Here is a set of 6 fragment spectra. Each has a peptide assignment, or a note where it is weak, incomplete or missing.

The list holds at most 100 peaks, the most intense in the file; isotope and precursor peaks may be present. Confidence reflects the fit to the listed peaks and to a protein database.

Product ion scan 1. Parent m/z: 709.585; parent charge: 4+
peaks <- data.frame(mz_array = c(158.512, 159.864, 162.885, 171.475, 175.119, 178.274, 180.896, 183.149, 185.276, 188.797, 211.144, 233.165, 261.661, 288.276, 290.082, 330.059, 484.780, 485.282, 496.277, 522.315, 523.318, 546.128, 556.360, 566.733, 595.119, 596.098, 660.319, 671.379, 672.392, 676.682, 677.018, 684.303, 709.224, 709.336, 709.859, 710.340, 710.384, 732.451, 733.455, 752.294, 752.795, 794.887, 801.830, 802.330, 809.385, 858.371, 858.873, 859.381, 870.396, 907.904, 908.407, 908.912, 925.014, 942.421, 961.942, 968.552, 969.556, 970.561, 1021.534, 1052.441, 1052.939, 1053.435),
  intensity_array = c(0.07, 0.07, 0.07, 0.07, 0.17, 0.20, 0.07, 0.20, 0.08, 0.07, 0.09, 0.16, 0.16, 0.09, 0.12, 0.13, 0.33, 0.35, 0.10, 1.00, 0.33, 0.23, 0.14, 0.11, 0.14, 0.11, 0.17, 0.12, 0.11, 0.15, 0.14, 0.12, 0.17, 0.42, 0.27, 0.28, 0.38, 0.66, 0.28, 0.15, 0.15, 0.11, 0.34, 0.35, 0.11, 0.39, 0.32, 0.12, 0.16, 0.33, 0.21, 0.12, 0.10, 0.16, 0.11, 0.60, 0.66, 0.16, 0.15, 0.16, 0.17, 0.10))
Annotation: -
ID: none found

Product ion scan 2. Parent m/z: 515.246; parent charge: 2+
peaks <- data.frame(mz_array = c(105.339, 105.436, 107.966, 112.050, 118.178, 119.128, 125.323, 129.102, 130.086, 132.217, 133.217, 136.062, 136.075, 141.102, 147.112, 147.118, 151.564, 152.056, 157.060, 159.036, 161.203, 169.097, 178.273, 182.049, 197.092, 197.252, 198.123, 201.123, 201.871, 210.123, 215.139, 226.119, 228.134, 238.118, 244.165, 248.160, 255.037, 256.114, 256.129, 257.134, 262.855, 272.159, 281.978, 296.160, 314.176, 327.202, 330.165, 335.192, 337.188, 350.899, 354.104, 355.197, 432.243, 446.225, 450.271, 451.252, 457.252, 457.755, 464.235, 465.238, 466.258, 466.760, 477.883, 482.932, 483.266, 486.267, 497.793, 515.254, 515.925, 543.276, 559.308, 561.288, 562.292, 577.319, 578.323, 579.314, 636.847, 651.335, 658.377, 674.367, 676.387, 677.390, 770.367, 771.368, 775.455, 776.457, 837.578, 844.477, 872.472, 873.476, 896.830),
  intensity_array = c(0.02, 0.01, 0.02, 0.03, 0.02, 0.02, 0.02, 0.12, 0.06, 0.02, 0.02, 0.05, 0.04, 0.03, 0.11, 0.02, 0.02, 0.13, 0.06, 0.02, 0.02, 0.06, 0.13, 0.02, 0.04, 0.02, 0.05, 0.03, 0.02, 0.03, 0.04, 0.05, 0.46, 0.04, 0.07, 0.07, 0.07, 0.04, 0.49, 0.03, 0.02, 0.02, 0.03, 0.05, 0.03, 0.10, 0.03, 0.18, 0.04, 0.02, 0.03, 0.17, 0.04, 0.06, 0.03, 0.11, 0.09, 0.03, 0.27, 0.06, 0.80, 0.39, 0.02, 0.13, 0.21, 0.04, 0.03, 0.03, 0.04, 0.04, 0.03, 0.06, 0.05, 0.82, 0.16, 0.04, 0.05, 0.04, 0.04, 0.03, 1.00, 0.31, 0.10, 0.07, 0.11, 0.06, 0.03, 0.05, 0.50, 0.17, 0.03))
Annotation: y6 at 676.387 | y5 at 577.319 | precursor-98^2+ at 466.258 | b3-98 at 256.129 | precursor-98^2+ isotope at 466.760 | y6 isotope at 677.390 | y4 at 464.235 | y3 at 335.192 | b4-98 at 355.197 | y5 isotope at 578.323 | y1-18 at 129.102 | y1 at 147.112 | y7 at 775.455 | b2 at 255.037 | y2 at 248.160 | b2-98 at 157.060 | y4 isotope at 465.238 | y4-18 at 446.225 | y1-17 at 130.086 | y7 isotope at 776.457 | y8-98 at 844.477 | y6-18 at 658.377 | precursor^2+ at 515.254 | IES internal at 330.165 | y5-18 at 559.308 | b3-98 isotope at 257.134 | b3 at 354.104
ID: SS(ph)VVIESTK [more likely than not]; S(ph)SVVIESTK [less likely]
The peaks do not settle the modification site.

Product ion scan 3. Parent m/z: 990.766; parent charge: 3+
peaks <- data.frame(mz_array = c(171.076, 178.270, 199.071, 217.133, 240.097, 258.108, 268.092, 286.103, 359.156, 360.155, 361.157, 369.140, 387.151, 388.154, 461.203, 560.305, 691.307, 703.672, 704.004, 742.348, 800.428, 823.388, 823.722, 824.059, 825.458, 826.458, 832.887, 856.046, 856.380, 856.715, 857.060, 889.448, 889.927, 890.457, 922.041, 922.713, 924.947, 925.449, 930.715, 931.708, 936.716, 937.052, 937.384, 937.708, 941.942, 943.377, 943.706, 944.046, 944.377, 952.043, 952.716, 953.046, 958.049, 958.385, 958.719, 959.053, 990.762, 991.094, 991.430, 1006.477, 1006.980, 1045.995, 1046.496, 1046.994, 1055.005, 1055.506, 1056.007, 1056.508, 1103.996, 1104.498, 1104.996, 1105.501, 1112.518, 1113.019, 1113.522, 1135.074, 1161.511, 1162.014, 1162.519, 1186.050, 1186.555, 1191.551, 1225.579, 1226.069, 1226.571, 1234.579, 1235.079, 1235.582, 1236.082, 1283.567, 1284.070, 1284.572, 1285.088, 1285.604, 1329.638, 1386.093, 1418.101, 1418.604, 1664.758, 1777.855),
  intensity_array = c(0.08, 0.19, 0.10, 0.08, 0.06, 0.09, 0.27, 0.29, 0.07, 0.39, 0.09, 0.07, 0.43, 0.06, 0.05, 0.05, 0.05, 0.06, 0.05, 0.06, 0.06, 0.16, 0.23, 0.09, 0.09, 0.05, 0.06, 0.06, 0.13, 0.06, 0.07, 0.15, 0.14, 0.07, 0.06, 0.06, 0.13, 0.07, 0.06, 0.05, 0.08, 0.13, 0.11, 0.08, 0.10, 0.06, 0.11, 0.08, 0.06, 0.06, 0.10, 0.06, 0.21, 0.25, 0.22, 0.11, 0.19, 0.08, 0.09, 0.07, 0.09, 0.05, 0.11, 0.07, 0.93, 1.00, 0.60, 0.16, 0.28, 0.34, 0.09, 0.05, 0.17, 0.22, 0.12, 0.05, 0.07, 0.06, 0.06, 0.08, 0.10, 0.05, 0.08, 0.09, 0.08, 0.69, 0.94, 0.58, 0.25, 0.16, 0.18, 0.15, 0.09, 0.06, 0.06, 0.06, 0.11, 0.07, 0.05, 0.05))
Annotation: y18-98^2+ isotope at 1055.506 | y21-98^2+ isotope at 1235.079 | y18-98^2+ at 1055.005 | y21-98^2+ at 1234.579 | y18-98^2+ 2nd isotope at 1056.007 | y21-98^2+ 2nd isotope at 1235.582 | b4-18 at 387.151 | PFD internal at 360.155 | y18^2+ isotope at 1104.498 | b3-18 at 286.103 | y18^2+ at 1103.996 | y21-98^2+ 3rd isotope at 1236.082 | y19-98^2+ isotope at 1113.019 | precursor^3+ at 990.762 | y21^2+ isotope at 1284.070 | y19-98^2+ at 1112.518 | y21^2+ at 1283.567 | y18-98^2+ 3rd isotope at 1056.508 | y21^2+ 2nd isotope at 1284.572 | y16-98^2+ at 924.947 | y19-98^2+ 2nd isotope at 1113.522 | y20-98^2+ isotope at 1186.555 | b2-18 at 199.071 | y18^2+ 2nd isotope at 1104.996 | y17-98^2+ isotope at 1006.980 | precursor^3+ 2nd isotope at 991.430 | y21^2+ 3rd isotope at 1285.088 | PFD internal isotope at 361.157 | precursor^3+ isotope at 991.094 | y20-98^2+ at 1186.050 | y19^2+ at 1161.511 | y17-98^2+ at 1006.477 | y16-98^2+ isotope at 925.449 | y14-98^2+ at 832.887 | y19^2+ isotope at 1162.014 | b16^2+ at 943.377 | b4-18 isotope at 388.154 | y11 at 1329.638 | y7 at 800.428 | y19^2+ 2nd isotope at 1162.519 | y18^2+ 3rd isotope at 1105.501 | PFDPYA internal at 691.307 | TPFD internal at 461.203 | y15-98 at 1777.855 | y14-98 at 1664.758
ID: (ac)-SSSTPFDPYALS(ph)EHDEERPQNVQSK [almost certain]
Explained intensity: 65%

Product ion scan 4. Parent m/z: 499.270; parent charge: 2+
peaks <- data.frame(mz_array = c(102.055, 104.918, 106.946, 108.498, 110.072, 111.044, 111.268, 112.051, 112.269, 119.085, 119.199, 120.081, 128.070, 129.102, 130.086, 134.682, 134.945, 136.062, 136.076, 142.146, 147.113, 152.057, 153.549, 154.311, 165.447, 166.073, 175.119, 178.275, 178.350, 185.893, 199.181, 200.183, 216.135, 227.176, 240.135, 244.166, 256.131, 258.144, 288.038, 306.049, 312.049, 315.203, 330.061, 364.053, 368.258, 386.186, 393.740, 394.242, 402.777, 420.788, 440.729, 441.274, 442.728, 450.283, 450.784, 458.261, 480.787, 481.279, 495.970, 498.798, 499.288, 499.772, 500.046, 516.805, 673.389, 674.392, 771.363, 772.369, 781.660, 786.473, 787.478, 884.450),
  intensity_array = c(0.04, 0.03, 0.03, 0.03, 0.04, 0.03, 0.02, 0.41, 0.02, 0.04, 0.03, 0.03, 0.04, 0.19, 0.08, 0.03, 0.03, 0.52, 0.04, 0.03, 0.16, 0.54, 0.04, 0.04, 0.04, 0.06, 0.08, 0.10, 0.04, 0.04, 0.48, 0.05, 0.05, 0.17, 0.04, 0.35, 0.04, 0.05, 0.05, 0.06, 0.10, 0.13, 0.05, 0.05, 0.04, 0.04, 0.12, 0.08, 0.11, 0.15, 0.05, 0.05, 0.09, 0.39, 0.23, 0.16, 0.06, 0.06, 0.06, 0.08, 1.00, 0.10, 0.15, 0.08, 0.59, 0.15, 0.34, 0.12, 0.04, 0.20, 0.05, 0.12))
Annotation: y6-98 at 673.389 | a2 at 199.181 | precursor-98^2+ at 450.283 | y6 at 771.363 | precursor-98^2+ isotope at 450.784 | y7-98 at 786.473 | y1-18 at 129.102 | b2 at 227.176 | y4-98 at 458.261 | y1 at 147.113 | y6-98 isotope at 674.392 | y7 at 884.450 | y6 isotope at 772.369 | y7-98^2+ at 393.740 | y7^2+ at 442.728 | y7-98^2+ isotope at 394.242 | y1-17 at 130.086 | y2-18 at 258.144 | SK internal at 216.135 | a2 isotope at 200.183 | y7-98 isotope at 787.478 | Imm-E at 102.055 | y6^2+ at 386.186
ID: ILSKS(ph)IEK [highly likely]; ILS(ph)KSIEK [less likely]
The peaks do not settle the modification site.
Explained intensity: 43%

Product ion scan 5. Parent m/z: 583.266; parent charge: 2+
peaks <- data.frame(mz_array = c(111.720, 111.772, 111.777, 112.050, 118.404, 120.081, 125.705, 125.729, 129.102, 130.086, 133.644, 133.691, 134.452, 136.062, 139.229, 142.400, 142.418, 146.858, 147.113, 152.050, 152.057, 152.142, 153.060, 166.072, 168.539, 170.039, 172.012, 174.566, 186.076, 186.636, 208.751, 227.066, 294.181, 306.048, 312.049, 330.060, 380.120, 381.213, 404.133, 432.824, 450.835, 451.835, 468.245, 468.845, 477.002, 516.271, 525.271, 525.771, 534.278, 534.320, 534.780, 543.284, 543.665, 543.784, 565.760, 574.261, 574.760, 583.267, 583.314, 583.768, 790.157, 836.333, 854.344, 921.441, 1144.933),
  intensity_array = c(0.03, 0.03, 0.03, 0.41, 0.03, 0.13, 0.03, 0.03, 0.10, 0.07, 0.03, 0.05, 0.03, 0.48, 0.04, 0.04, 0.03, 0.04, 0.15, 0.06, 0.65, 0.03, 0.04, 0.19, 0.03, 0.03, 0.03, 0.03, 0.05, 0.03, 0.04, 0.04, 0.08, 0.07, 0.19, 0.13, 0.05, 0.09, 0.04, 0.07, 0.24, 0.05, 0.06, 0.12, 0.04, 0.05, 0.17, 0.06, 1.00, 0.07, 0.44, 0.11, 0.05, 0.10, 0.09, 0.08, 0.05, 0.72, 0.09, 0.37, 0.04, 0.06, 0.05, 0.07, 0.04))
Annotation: -
ID: unassigned

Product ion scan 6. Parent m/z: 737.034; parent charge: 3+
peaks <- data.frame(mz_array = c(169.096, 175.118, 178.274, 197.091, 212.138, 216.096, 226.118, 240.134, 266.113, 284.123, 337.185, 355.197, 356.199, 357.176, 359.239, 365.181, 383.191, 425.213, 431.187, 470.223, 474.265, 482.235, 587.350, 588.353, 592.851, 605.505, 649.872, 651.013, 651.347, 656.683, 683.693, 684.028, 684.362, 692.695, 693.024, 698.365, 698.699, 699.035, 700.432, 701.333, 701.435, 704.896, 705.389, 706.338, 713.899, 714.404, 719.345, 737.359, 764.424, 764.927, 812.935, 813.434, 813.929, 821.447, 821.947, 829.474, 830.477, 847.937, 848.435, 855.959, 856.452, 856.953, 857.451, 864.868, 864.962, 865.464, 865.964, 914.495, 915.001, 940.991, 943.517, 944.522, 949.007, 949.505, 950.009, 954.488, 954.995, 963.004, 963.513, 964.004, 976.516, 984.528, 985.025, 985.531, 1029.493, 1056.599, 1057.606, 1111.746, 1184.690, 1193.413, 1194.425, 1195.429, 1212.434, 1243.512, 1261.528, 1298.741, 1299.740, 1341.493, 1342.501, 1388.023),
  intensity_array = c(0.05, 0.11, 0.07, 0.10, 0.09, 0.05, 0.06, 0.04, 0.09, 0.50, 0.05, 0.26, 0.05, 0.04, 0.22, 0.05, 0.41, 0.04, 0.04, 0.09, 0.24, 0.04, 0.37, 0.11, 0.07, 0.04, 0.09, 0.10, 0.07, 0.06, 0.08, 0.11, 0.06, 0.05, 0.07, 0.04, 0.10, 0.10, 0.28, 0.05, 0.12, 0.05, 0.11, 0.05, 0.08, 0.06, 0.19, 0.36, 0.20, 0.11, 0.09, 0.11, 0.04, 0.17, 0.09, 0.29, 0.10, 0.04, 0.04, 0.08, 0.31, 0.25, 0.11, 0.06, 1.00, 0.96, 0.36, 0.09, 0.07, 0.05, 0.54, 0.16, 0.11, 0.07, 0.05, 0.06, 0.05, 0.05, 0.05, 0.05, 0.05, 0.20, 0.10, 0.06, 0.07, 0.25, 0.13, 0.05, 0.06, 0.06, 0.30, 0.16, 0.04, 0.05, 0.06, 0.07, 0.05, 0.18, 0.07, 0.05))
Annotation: y15^2+ at 864.962 | y15^2+ isotope at 865.464 | y8 at 943.517 | b3-98 at 284.123 | b4-98 at 383.191 | y5 at 587.350 | y15^2+ 2nd isotope at 865.964 | y15-17^2+ at 856.452 | y7 at 829.474 | y6 at 700.432 | y9 at 1056.599 | y15-17^2+ isotope at 856.953 | y4 at 474.265 | y3 at 359.239 | y18-98^2+ at 984.528 | y13^2+ at 764.424 | y14^2+ at 821.447 | y8 isotope at 944.522 | y9 isotope at 1057.606 | y6 isotope at 701.435 | y1 at 175.118 | y14-17^2+ isotope at 813.434 | y12-17^2+ at 705.389 | y15-17^2+ 2nd isotope at 857.451 | y13^2+ isotope at 764.927 | y17-98^2+ at 949.007 | y5 isotope at 588.353 | y18-98^2+ isotope at 985.025 | y7 isotope at 830.477 | b2-18 at 197.091 | y11^2+ at 649.872 | y14^2+ isotope at 821.947 | y14-17^2+ at 812.935 | y16^2+ at 914.495 | b5-98 at 470.223 | y15-18^2+ at 855.959 | y12^2+ at 713.899 | y17-98^2+ isotope at 949.505 | y10^2+ at 592.851 | y11 at 1298.741 | y16^2+ isotope at 915.001 | y18-98^2+ 2nd isotope at 985.531 | y10 at 1184.690 | y12^2+ isotope at 714.404 | y17-98^2+ 2nd isotope at 950.009 | NT internal at 216.096 | b13-98^2+ at 706.338 | y11 isotope at 1299.740 | y12-18^2+ at 704.896 | LNE internal at 357.176 | y14-17^2+ 2nd isotope at 813.929 | SNTQ internal at 431.187
ID: (ac)-TAS(ph)VSNTQNKLNELLDAIR [more likely than not]; (ac)-T(ph)ASVSNTQNKLNELLDAIR [less likely]
The peaks do not settle the modification site.

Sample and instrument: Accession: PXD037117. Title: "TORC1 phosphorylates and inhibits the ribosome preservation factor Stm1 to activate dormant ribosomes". Species listed for the study: Saccharomyces cerevisiae and Homo sapiens. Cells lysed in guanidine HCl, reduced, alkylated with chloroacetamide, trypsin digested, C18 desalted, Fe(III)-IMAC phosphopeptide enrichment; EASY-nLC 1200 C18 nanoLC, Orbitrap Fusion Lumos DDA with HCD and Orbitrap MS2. The data come from Orbitrap Fusion Lumos.